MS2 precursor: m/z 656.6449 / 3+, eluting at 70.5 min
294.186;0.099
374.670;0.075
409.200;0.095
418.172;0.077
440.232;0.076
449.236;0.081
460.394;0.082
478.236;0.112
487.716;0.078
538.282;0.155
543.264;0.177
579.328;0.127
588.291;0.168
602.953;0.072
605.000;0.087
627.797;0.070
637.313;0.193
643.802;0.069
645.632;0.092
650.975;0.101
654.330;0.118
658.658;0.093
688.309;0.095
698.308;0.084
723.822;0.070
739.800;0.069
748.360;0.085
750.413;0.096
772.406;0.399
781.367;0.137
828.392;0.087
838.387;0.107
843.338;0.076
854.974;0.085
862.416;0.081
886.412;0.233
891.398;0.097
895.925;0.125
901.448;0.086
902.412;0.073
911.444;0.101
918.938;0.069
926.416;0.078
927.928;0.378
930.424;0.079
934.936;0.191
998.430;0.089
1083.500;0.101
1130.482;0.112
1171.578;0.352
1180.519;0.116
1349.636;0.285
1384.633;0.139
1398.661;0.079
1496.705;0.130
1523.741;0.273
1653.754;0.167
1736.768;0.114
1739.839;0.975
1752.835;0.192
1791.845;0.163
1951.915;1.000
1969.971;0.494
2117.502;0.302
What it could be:
1. LDSELRNM[+15.9949]QDLVEDFK - 95%
Chemical formula: C83H134N22O31S; Precursor mass error: -9.0 ppm; Share of listed intensity explained: 25%; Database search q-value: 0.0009; From protein: Keratin, type II cytoskeletal 5 (KRT5, P13647)
Peak assignments:
294.186;0.099 "y2+"
374.670;0.075 "unassigned"
409.200;0.095 "y3+"
418.172;0.077 "unassigned"
440.232;0.076 "unassigned"
449.236;0.081 "unassigned"
460.394;0.082 "unassigned"
478.236;0.112 "unassigned"
487.716;0.078 "unassigned"
538.282;0.155 "unassigned"
543.264;0.177 "b9-H2O++"
579.328;0.127 "unassigned"
588.291;0.168 "unassigned"
602.953;0.072 "unassigned"
605.000;0.087 "unassigned"
627.797;0.070 "y10++"
637.313;0.193 "y5+"
643.802;0.069 "unassigned"
645.632;0.092 "unassigned"
650.975;0.101 "precursor-NH3+++"
654.330;0.118 "unassigned"
658.658;0.093 "unassigned"
688.309;0.095 "unassigned"
698.308;0.084 "unassigned"
723.822;0.070 "unassigned"
739.800;0.069 "unassigned"
748.360;0.085 "unassigned"
750.413;0.096 "y6+"
772.406;0.399 "unassigned"
781.367;0.137 "unassigned"
828.392;0.087 "unassigned"
838.387;0.107 "unassigned"
843.338;0.076 "unassigned"
854.974;0.085 "unassigned"
862.416;0.081 "unassigned"
886.412;0.233 "unassigned"
891.398;0.097 "unassigned"
895.925;0.125 "unassigned"
901.448;0.086 "unassigned"
902.412;0.073 "b15-H2O++"
911.444;0.101 "unassigned"
918.938;0.069 "y15-H2O++"
926.416;0.078 "unassigned"
927.928;0.378 "y15++"
930.424;0.079 "unassigned"
934.936;0.191 "unassigned"
998.430;0.089 "unassigned"
1083.500;0.101 "unassigned"
1130.482;0.112 "unassigned"
1171.578;0.352 "unassigned"
1180.519;0.116 "unassigned"
1349.636;0.285 "unassigned"
1384.633;0.139 "unassigned"
1398.661;0.079 "unassigned"
1496.705;0.130 "unassigned"
1523.741;0.273 "y12+"
1653.754;0.167 "unassigned"
1736.768;0.114 "unassigned"
1739.839;0.975 "y14+"
1752.835;0.192 "unassigned"
1791.845;0.163 "unassigned"
1951.915;1.000 "unassigned"
1969.971;0.494 "unassigned"
2117.502;0.302 "unassigned"

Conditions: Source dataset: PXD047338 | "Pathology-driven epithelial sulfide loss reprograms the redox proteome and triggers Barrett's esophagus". Sampled organism(s): Homo sapiens. Experimental condition: material: esophageal biopsy. Protease used: trypsin. Instrument used: timsTOF Pro 2.